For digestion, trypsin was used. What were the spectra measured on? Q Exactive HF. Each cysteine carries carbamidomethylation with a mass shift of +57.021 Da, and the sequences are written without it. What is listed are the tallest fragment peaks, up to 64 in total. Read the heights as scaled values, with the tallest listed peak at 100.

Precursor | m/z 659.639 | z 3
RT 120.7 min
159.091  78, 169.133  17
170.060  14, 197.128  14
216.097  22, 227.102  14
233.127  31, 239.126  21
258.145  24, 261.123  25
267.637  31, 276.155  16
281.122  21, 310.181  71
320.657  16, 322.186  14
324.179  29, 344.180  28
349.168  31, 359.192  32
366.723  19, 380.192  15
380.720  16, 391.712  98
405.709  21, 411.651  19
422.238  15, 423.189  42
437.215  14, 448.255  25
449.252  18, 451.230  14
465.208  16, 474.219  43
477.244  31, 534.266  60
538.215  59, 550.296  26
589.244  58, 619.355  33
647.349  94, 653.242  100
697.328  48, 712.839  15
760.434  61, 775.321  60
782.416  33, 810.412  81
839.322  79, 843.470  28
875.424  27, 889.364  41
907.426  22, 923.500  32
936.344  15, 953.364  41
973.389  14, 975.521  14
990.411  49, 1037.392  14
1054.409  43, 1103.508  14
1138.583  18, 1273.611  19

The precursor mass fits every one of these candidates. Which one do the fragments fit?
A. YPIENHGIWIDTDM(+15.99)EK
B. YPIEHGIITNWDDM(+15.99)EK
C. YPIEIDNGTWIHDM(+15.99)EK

Option: B; peptide: YPIEHGIITNWDDM(+15.99)EK.

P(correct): 0.99
Explained peaks: imm. W (159.091); a2 (233.127); y2-H2O (258.145); b2 (261.123); y2 (276.155); b5^2 (320.657); b6^2 (349.168); y3-CH4SO (359.192); int IEH (380.192); b7^2 (405.709); y6-NH3^2 (411.651); y3 (423.189); int IEHG (437.215); y4-CH4SO (474.219); int PIEH (477.244); int PIEHG (534.266); y4 (538.215); y5-CH4SO (589.244); int PIEHGI (647.349); y5 (653.242); b6 (697.328); y6-CH4SO (775.321); a7 (782.416); b7 (810.412); y6 (839.322); y15-CH4SO^2 (875.424); y7-CH4SO (889.364); y15^2 (907.426); b8 (923.500); y7-NH3 (936.344); y7 (953.364); y8-CH4SO (990.411); y8-NH3 (1037.392); y8 (1054.409); b10 (1138.583)